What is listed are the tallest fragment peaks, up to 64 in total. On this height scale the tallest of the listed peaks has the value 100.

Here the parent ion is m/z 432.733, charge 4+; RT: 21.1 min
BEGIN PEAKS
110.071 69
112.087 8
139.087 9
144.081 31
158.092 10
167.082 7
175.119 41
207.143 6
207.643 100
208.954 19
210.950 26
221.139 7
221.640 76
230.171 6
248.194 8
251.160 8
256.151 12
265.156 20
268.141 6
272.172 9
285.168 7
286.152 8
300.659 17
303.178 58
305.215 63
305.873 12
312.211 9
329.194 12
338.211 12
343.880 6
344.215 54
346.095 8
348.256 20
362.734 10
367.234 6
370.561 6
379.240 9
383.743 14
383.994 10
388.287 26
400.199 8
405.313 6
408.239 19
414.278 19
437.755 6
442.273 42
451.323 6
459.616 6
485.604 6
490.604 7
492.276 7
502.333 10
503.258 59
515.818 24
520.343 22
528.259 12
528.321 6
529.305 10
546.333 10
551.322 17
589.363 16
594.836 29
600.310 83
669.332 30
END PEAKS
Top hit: (+304.21)-HSK(+304.21)S(+79.97)PAEQR
Estimated confidence: 0.99
Alternative assignments: nothing close
Modified residues: a TMTpro tag on the N-terminus, a TMTpro tag on K3 and phosphorylation on S4
Share of listed intensity explained: 58%
Bonds covered: 6 of 8
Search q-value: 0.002
Source protein: Serine/threonine-protein kinase A-Raf (ARAF, P10398)
Measured neutral mass: 1726.903 Da
Specificity: one end was not made by the enzyme
Order not fixed by the main ion series: K3-S4, A6-E7
Peak identities:
BEGIN PEAKS
110.071 69 imm H
112.087 8 imm R-NH3
139.087 9 ?
144.081 31 ?
158.092 10 y1-NH3
167.082 7 ?
175.119 41 y1
207.143 6 ?
207.643 100 ?
208.954 19 ?
210.950 26 ?
221.139 7 ?
221.640 76 b1^2
230.171 6 ?
248.194 8 ?
251.160 8 ?
256.151 12 b2-H2O^2
265.156 20 b2^2
268.141 6 ?
272.172 9 ?
285.168 7 y2-H2O
286.152 8 y2-NH3
300.659 17 y5^2
303.178 58 y2
305.215 63 intact tag
305.873 12 ?
312.211 9 ?
329.194 12 ?
338.211 12 ?
343.880 6 ?
344.215 54 ?
346.095 8 ?
348.256 20 ?
362.734 10 ?
367.234 6 ?
370.561 6 ?
379.240 9 ?
383.743 14 ?
383.994 10 ?
388.287 26 ?
400.199 8 ?
405.313 6 ?
408.239 19 precursor-H3PO4^4
414.278 19 a1
437.755 6 ?
442.273 42 b1
451.323 6 ?
459.616 6 ?
485.604 6 ?
490.604 7 ?
492.276 7 ?
502.333 10 int SK(+304.21)-H2O
503.258 59 y4
515.818 24 b4-H3PO4^2
520.343 22 int SK(+304.21)
528.259 12 ?
528.321 6 ?
529.305 10 b2
546.333 10 ?
551.322 17 y7-H3PO4^2
589.363 16 ?
594.836 29 y8-H3PO4^2
600.310 83 y5
669.332 30 y6-H3PO4
END PEAKS

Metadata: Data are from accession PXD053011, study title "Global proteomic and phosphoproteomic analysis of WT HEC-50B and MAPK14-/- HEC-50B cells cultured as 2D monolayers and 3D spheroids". The biological source of the sample is Homo sapiens. Experimental condition: strain: HEC-50B; material: cells; time: 12 days culture; extract: phosphopeptides (Fe-NTA enrichment); mixed conditions: wild type and MAPK14 knockout, 2D monolayer and 3D spheroid; fraction: 3. For digestion, trypsin was used. The measurements used Orbitrap Exploris 480 as the mass spectrometer and HCD for fragmentation.